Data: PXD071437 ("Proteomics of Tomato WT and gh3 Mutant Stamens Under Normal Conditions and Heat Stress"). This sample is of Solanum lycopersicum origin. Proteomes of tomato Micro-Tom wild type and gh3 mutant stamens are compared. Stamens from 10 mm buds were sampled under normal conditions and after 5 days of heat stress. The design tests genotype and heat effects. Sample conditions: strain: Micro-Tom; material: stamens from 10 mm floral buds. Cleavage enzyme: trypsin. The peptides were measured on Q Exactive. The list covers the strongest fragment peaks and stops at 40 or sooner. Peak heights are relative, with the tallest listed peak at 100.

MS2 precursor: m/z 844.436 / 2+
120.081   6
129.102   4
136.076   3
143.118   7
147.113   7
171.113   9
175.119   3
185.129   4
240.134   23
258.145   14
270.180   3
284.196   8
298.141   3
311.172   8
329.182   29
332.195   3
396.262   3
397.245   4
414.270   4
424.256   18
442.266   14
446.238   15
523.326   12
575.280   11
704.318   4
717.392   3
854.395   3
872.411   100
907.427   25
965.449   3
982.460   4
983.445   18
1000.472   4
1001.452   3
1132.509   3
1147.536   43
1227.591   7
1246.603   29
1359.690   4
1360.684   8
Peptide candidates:
1. GTVALVFQPAEEGGGGAK - high
Elemental formula: C74H118N20O25
Theoretical neutral mass: 1686.8577 Da
Backbone bonds with an ion: 11 of 17
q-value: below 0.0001
Measured neutral mass: 1686.857 Da
Residues the ladder does not order: G1-V3, P9-A10, G15-A17
Ions assigned:
y10 872.411
y12 1147.536
b4 329.182
y13 1246.603
b3-H2O 240.134
b5-H2O 424.256
y11-NH3 983.445
y6 446.238
b5 442.266
b3 258.145
b6-H2O 523.326
y7 575.280
VA internal 171.113
b4-H2O 311.172
VAL internal 284.196
y1 147.113
VA-CO internal 143.118
Imm-F 120.081
y1-H2O 129.102
y14 1359.690
y8 704.318
y11 1000.472
AL internal 185.129
a5 414.270
y11-H2O 982.460
PAE internal 298.141
y10-H2O 854.395
y4 332.195